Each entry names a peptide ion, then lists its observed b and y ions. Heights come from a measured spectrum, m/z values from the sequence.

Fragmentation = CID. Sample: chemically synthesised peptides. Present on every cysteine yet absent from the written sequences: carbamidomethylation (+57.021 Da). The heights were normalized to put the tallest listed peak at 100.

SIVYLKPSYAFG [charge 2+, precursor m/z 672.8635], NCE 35
201.123	5	b2
223.108	14	y2
294.145	4	y3
300.192	14	b3
352.721	2	b6^2
385.198	2	y7^2
401.247	2	b7^2
441.740	4	y8^2
444.763	2	b8^2
457.208	6	y4
463.255	17	b4
523.271	4	y9^2
526.295	6	b9^2
544.240	6	y5
561.813	24	b10^2
572.805	44	y10^2
576.339	54	b5
629.348	9	y11^2
635.348	86	b11^2
641.293	60	y6
704.434	19	b6
769.388	50	y7
801.487	2	b7
882.472	33	y8
888.519	12	b8
1045.535	39	y9
1051.582	12	b9
1122.619	100	b10
1144.604	23	y10

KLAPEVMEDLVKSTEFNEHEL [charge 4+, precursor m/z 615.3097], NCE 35
199.605	1	y3^2
242.186	4	b2
261.145	5	y2
270.163	2	b5^2
313.223	11	b3
319.697	3	b6^2
321.148	3	y5^2
385.217	14	b7^2
394.682	21	y6^2
398.203	6	y3
410.276	1	b4
411.863	2	y10^3
444.886	2	y11^3
449.739	21	b8^2
451.920	7	b12^3
459.204	7	y7^2
480.930	2	b13^3
482.581	7	y12^3
507.252	13	b9^2
509.727	11	y8^2
514.613	5	b14^3
520.923	8	y13^3
527.246	19	y4
539.319	26	b5
553.243	11	y9^2
557.627	15	b15^3
563.794	45	b10^2
606.650	24	b16^3
607.617	8	y15^3
638.387	59	b6
640.640	9	y16^3
641.289	44	y5
644.664	7	b17^3
666.825	63	y11^2
677.376	7	b12^2
683.654	2	y17^3
687.678	7	b18^3
716.005	7	y18^3
720.892	5	b13^2
723.367	21	y12^2
733.365	7	b19^3
739.684	7	y19^3
769.428	31	b7
771.416	36	b14^2
776.379	37	b20^3
777.379	39	y20^3
780.881	92	y13^2
788.357	30	y6
835.937	100	b15^2
845.402	93	y14^2
898.470	4	b8
909.471	11	b16^2
910.922	29	y15^2
917.400	7	y7
960.456	3	y16^2
966.493	2	b17^2
1013.497	6	b9
1099.544	2	b19^2
1105.480	1	y9
1126.581	1	b10
1225.650	2	b11

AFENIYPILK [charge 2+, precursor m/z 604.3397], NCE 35
219.113	10	b2
260.197	3	y2
348.155	5	b3
373.281	2	y3
462.198	5	b4
470.334	50	y4
495.287	14	y8^2
568.821	6	y9^2
575.282	46	b5
633.397	100	y5
738.346	18	b6
746.481	10	y6
860.524	23	y7
948.483	3	b8
989.567	18	y8
1061.567	6	b9

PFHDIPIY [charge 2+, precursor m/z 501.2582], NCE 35
182.081	39	y1
245.128	3	b2
295.165	6	y2
354.179	49	b6^2
379.198	1	y6^2
382.187	3	b3
392.218	86	y3
410.721	87	b7^2
610.298	100	b5
707.351	11	b6
757.388	1	y6
820.435	88	b7

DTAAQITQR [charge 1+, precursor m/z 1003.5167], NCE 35
359.156	3	b4
487.215	3	b5
517.309	1	y4
600.299	4	b6
645.368	2	y5
716.405	3	y6
787.442	2	y7
829.405	3	b8
888.490	100	y8

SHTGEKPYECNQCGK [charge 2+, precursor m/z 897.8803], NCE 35
326.146	10	b3
364.165	14	y3
383.167	4	b4
492.223	3	y4
512.210	55	b5
515.235	3	b9^2
578.232	1	y9^2
606.266	11	y5
640.305	61	b6
642.279	6	y10^2
716.302	13	b12^2
737.358	3	b7
766.297	31	y6
785.835	90	y13^2
824.828	20	b14^2
854.364	17	y14^2
1029.464	25	b9
1058.403	10	y8
1155.456	100	y9
1283.551	20	y10
1303.537	6	b11
1412.593	8	y11
1431.596	14	b12
1469.615	6	y12

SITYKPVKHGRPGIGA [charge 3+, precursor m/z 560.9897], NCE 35
201.123	2	b2
302.171	2	b3
382.712	41	y8^2
414.235	1	y5
446.759	3	y9^2
527.806	2	b9^2
544.820	8	y11^2
608.867	8	y12^2
627.357	11	y7
634.367	1	b11^2
690.382	17	b6
711.404	2	b13^2
740.923	100	y14^2
764.416	9	y8
767.946	3	b14^2
789.451	1	b7
796.457	2	b15^2
917.545	8	b8
1088.632	2	y11

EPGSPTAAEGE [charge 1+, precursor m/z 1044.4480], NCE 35
468.209	2	b5
476.199	10	y5
569.257	3	b6
577.246	2	y6
640.294	11	b7
674.299	100	y7
711.331	16	b8
761.331	11	y8
818.353	30	y9
840.373	40	b9
897.395	8	b10
915.405	6	y10

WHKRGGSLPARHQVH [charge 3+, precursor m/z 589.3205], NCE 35
324.146	3	b2
422.730	8	y7^2
461.754	6	b8^2
510.280	1	b9^2
520.263	1	y4
545.799	2	b10^2
551.299	7	y10^2
608.342	2	b4
623.849	3	b11^2
657.861	1	y12^2
692.379	4	b12^2
722.385	7	b6
747.401	3	y6
756.408	15	b13^2
790.437	2	y14^2
805.942	100	b14^2
844.454	7	y7
922.501	3	b8